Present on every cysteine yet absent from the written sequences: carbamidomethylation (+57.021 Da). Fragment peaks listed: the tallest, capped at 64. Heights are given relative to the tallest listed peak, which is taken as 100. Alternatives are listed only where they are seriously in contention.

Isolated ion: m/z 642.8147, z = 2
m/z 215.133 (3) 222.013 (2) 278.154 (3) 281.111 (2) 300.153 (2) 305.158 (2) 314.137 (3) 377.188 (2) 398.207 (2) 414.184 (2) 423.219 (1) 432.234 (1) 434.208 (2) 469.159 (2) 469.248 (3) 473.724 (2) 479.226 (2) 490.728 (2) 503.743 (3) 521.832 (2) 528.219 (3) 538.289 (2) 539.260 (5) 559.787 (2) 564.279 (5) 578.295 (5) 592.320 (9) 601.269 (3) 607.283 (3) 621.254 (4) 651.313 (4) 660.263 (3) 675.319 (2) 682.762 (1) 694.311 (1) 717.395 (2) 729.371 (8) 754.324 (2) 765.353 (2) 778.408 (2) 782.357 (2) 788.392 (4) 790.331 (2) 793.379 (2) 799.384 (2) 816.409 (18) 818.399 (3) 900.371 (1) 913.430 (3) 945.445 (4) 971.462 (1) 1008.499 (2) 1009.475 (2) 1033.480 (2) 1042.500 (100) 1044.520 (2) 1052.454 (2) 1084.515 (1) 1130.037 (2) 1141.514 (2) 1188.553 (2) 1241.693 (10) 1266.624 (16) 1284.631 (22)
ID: ELPESHLSNMK (confidence 99%)
Precursor mass error: -2.4 ppm
Intensity explained: 57%
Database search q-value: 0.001
Organism: Homo sapiens
Measured neutral mass: 1283.615 Da
Annotated peaks: y(2) at 278.154, int(PES) at 314.137, y(4) at 479.226, int(PESHL) at 564.279, y(10)++ at 578.295, int(PESHLS) at 651.313, y(6) at 729.371, b(7)-H2O at 788.392, y(7)-NH3 at 799.384, y(7) at 816.409, y(8) at 945.445, y(9) at 1042.500, p at 1284.631

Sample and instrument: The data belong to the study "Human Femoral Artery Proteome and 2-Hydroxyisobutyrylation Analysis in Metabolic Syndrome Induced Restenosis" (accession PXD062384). Source organism: Homo sapiens. The peptides result from digestion with trypsin. Data acquired on timsTOF Pro. The software merged each recognised isotope cluster into one peak at charge 1.